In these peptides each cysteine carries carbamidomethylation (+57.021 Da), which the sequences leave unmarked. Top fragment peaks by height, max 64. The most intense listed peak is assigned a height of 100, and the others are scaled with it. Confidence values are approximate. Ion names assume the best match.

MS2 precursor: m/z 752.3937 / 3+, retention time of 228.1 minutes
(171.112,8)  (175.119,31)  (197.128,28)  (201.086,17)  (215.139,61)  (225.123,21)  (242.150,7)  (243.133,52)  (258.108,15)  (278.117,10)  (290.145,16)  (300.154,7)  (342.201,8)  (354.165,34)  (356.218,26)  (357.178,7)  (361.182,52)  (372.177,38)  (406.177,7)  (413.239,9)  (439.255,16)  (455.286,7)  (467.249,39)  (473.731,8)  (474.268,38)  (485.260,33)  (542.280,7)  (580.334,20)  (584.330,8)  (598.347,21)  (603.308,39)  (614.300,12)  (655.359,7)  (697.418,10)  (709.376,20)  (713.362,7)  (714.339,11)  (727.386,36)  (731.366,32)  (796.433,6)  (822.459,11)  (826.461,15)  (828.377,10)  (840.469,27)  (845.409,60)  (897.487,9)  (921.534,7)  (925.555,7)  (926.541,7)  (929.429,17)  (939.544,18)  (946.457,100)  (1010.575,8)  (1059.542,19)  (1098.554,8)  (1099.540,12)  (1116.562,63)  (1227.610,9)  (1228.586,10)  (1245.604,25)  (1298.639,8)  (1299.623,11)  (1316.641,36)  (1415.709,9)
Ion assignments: y8 946.457, y10 1116.562, a2 215.139, y7 845.409, b2 243.133, y3 361.182, b4-H2O 467.249, y5 603.308, b3 372.177, y4 474.268, b6 727.386, y12 1316.641, b3-H2O 354.165, b4 485.260, y6 731.366, y1 175.119, b7 840.469, int. IEI 356.218, y11 1245.604, b5 598.347, b2-H2O 225.123, b6-H2O 709.376, b5-H2O 580.334, y9 1059.542, b8 939.544, y8-NH3 929.429, int. AE 201.086, y2 290.145, int. QE 258.108, y10-NH3 1099.540, y11-H2O++ 614.300, y6-NH3 714.339, y12-NH3 1299.623, b7-H2O 822.459, y11-NH3 1228.586, y7-NH3 828.377, y13 1415.709, int. ELVA 413.239, y10-H2O 1098.554, int. ELV 342.201, y12-H2O 1298.639, y8++ 473.731, b9 1010.575, int. VA 171.112, int. IELV 455.286, y6-H2O++ 357.178, y6-H2O 713.362, int. VAE 300.154, b8-H2O 921.534
Leading candidate: EIEIIELVAEGLTNQEIADR
Confidence: secure
Alternative assignments: none close
PTMs: none | Molecular formula: C97H163N25O36 | Monoisotopic mass: 2254.1693 Da | Precursor mass error: -4.4 ppm | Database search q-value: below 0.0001 | Precursor neutral mass: 2254.159 Da | Residues whose order the peaks leave open: E1-I2

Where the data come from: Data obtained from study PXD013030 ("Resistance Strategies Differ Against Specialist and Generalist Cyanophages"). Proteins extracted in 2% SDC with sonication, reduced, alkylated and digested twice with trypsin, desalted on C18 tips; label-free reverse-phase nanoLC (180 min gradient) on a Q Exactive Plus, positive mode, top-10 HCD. Experimental condition: organism: Synechococcus; treatment: uninfected. For digestion, trypsin was used. Fragmented by HCD.